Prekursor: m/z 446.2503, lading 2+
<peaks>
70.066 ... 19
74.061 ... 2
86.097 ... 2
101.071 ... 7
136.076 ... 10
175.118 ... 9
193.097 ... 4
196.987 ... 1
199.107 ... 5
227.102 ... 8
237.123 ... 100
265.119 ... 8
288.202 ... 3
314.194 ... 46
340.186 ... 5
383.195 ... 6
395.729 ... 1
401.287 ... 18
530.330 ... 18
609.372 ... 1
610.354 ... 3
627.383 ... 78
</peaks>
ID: TYPELLR
Match confidence: 50%
Other possibilities: TYPEILR - 50%
The I/L forms fit the peaks equally well.
Observed mass: 890.486 Da
Assignments, assuming the first:
m/z 175.118: y1
m/z 288.202: y2
m/z 401.287: y3
m/z 530.330: y4
m/z 627.383: y5
m/z 314.194: y5++
m/z 395.729: y6++
m/z 265.119: b2
m/z 609.372: y5-H2O
m/z 610.354: y5-NH3
m/z 74.061: a1
m/z 237.123: a2
m/z 199.107: internal PE-CO
m/z 227.102: internal PE
m/z 340.186: internal PEL
m/z 70.066: imm P
m/z 86.097: imm L/I
m/z 136.076: imm Y

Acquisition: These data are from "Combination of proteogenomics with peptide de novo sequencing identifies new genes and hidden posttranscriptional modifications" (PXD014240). Species sampled: Sordaria macrospora. Recorded for this sample: strain: R19027 (wild type); genotype: wild type; genome: PRJNA391581; material: mycelium; time: 7 days; medium: BMM liquid medium; method: trypsin digestion, pH 8. Protein digestion was performed with trypsin.